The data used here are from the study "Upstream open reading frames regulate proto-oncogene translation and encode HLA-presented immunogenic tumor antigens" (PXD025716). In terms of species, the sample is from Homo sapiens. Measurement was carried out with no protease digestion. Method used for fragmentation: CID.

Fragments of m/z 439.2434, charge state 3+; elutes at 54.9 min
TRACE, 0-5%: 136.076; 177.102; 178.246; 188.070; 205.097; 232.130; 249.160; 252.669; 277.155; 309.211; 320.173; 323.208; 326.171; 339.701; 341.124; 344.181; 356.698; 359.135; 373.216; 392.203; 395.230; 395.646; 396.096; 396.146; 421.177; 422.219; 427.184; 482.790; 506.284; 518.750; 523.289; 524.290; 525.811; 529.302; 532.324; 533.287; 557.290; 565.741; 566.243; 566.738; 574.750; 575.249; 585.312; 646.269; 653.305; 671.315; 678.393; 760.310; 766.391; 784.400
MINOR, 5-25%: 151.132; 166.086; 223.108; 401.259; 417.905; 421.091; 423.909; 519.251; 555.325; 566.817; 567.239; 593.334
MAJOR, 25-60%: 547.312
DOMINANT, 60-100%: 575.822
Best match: YRVLLRYEGF
How sure: 99%
Competing matches: none in contention
Mods: none; Calculated mass: 1314.7085 Da; Precursor error: -0.1 ppm; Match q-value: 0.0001; Protein match: Lethal(3)malignant brain tumor-like protein 2 (L3MBTL2, Q969R5); Organism: Homo sapiens; Measured neutral mass: 1314.708 Da
Annotation: 136.076 [imm(Y)], 166.086 [y1], 205.097 [y2-H2O], 223.108 [y2], 320.173 [b2], 323.208 [b5++], 401.259 [b6++], 482.790 [b7++], 532.324 [b4], 547.312 [b8++], 566.817 [b9-H2O++], 575.822 [b9++], 653.305 [y5-H2O], 671.315 [y5], 766.391 [y6-H2O], 784.400 [y6]